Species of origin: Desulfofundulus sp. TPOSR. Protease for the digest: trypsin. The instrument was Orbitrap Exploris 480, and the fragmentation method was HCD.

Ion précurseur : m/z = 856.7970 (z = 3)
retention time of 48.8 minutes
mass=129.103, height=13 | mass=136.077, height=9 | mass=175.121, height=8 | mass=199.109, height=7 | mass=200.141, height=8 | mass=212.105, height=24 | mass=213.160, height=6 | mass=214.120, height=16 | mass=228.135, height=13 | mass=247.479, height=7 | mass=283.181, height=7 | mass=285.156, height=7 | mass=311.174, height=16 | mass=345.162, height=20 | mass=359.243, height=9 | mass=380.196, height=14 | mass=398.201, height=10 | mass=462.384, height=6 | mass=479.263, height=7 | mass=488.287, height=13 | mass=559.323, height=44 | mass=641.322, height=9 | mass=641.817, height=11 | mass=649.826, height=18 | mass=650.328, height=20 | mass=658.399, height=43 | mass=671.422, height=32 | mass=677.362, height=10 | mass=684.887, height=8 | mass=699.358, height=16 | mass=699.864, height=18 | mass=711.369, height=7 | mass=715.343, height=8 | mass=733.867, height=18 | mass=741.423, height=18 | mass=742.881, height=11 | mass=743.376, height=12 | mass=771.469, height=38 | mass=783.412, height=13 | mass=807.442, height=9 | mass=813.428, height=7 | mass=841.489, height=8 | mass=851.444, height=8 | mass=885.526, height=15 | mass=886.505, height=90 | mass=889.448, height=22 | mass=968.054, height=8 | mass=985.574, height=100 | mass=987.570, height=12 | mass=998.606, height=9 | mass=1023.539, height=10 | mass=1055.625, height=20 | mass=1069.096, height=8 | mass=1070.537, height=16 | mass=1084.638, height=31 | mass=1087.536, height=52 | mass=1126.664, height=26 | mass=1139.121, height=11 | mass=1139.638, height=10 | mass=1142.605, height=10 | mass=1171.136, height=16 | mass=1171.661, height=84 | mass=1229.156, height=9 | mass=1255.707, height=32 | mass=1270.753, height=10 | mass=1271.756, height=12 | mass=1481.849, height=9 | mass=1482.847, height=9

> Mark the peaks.
175.121 [y1+], 199.109 [internal PT], 200.141 [a2+], 212.105 [internal PN], 213.160 [internal LV], 214.120 [internal NV], 228.135 [b2+], 285.156 [b3+], 311.174 [internal PNV], 359.243 [y3+], 488.287 [y4+], 559.323 [y5+], 641.322 [b12-NH3++], 649.826 [b12++], 650.328 [b12++ isotope], 658.399 [y6+], 699.358 [b13++], 699.864 [b13++ isotope], 733.867 [b14-H2O++], 741.423 [y14++], 742.881 [b14++], 743.376 [b14++ isotope], 771.469 [y7+], 783.412 [b15-H2O++], 886.505 [y8+], 889.448 [b8+], 968.054 [y18++], 985.574 [y9+], 1069.096 [y20++], 1070.537 [b10-NH3+], 1084.638 [y10+], 1087.536 [b10+], 1142.605 [y21++], 1171.136 [y22++], 1171.661 [y11+], 1270.753 [y12+], 1271.756 [y12+ isotope], 1481.849 [y14+], 1482.847 [y14+ isotope]

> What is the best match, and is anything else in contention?
1. LNGM[Oxidation]AMRVPTPNVSVVDLVAELAR (prob. 0.85)
2. LNGMAM[Oxidation]RVPTPNVSVVDLVAELAR (prob. 0.15)
Too few site-determining ions to place the modification firmly.

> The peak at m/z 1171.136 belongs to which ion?
m/z 1171.136 = y22++; the last 22 residues (GMAMRVPTPNVSVVDLVAELAR), charge 2+.

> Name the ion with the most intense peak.
The m/z 985.574 peak is y9+, meaning the last 9 residues (VDLVAELAR), charge 1+.

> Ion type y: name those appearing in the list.
y1, y3, y4, y5, y6, y7, y8, y9, y10, y11, y12, y14, y18, y20, y21 and y22.